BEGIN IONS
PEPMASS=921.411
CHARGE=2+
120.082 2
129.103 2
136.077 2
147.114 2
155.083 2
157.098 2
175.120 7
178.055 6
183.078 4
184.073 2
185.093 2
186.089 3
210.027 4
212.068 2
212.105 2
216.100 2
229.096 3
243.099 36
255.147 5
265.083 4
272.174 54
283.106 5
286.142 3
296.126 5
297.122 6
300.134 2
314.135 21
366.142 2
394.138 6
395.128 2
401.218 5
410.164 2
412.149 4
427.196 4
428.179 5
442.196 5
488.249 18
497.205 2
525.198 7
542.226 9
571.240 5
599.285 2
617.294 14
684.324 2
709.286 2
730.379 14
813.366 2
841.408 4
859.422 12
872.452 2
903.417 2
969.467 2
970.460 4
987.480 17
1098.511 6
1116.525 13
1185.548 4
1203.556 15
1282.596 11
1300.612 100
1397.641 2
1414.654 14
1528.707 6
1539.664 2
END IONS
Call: [Acetyl]-AEANNPSEQELESEPR
Confidence: near certain
Share of listed intensity explained: 85%
Source protein: Isoform 2 of Serine/threonine-protein kinase N1 (PKN1, Q16512-2)
Location: 2-17
Protein's organism: Homo sapiens
Precursor neutral mass: 1840.807 Da
Residues the ladder does not order: A1-E2
What each peak is:
1300.612 → y11
272.174 → y2
243.099 → b2
314.135 → b3
488.249 → y4
987.480 → y8
1203.556 → y10
617.294 → y5
730.379 → y6
1414.654 → y12
1116.525 → y9
859.422 → y7
1282.596 → y11-H2O
542.226 → b5
175.120 → y1
525.198 → b5-NH3
1528.707 → y13
1098.511 → y9-H2O
255.147 → y2-NH3
442.196 → int PSEQ
428.179 → b4
571.240 → int PSEQE
296.126 → b3-H2O
401.218 → y3
841.408 → y7-H2O
970.460 → y8-NH3
1185.548 → y10-H2O
229.096 → int NN
186.089 → int AN
286.142 → a3
300.134 → int ANN
709.286 → b7-NH3
185.093 → int PS
212.105 → int NP
599.285 → y5-H2O
684.324 → int PSEQEL
969.467 → y8-H2O
157.098 → int PS-CO

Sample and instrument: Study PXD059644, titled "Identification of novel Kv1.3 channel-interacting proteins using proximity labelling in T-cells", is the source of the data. Taxon: Homo sapiens. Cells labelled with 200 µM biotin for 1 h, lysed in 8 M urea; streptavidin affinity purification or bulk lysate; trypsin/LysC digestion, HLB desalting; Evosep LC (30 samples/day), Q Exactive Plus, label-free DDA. Sample details: strain: Jurkat clone E6-1; material: cells; medium: RPMI-1640 with 10% FBS. The protease used was trypsin. The software merged each recognised isotope cluster into one peak at charge 1.